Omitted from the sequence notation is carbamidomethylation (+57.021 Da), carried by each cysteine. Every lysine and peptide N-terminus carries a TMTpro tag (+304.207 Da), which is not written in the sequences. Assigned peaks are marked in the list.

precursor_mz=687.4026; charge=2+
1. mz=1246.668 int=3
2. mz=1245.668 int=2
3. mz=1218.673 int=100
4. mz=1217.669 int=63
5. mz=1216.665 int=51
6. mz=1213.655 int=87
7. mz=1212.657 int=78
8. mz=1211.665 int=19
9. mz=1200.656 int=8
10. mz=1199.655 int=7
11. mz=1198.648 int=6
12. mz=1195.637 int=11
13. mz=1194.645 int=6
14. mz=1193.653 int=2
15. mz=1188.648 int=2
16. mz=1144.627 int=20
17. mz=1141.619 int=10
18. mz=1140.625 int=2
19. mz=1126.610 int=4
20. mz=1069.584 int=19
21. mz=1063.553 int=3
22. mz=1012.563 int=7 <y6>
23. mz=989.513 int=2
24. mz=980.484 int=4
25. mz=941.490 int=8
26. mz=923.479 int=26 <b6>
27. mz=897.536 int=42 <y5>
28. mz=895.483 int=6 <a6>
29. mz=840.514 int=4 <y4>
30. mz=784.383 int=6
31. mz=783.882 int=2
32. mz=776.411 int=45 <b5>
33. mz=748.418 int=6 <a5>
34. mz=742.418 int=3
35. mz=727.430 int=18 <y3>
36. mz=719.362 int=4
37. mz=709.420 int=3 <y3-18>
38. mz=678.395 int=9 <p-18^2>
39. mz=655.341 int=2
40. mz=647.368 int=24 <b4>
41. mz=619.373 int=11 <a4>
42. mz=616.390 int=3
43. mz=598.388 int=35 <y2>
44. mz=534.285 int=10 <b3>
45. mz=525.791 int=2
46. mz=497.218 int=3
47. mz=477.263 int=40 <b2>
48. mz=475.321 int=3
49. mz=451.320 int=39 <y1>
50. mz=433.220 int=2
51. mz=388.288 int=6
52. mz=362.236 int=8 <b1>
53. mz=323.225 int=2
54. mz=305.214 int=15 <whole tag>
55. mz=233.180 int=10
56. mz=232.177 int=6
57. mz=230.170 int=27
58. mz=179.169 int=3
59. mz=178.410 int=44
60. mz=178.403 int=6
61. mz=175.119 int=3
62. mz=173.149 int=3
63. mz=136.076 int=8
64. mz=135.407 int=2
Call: GDGLEFK
P(correct): 99%
Modifications: only the fixed ones
Molecular formula: C50[13C]14H102N10[15N]4O18
Mass error: +4.3 ppm
Intensity explained: 34%
Protein match: Serine/threonine-protein kinase Chk1 (CHEK1, O14757)
Species: Homo sapiens
Neutral mass: 1372.791 Da

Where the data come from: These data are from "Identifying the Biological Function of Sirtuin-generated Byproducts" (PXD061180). Source species: Homo sapiens. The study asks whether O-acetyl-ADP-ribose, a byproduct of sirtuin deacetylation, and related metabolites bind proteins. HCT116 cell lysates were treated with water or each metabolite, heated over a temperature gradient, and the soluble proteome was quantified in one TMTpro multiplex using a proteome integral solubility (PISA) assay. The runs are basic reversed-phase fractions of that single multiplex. Sample conditions: strain: HCT116; material: cell lysate; extract: soluble fraction after 48-58 °C heat gradient; multiplexed treatments: water control, O-acetyl-ADP-ribose, ADP-ribose, nicotinamide, NAD, AMP (1 mM each). Digested with trypsin. The instrument in this experiment was Orbitrap Fusion Lumos; ions were fragmented by HCD.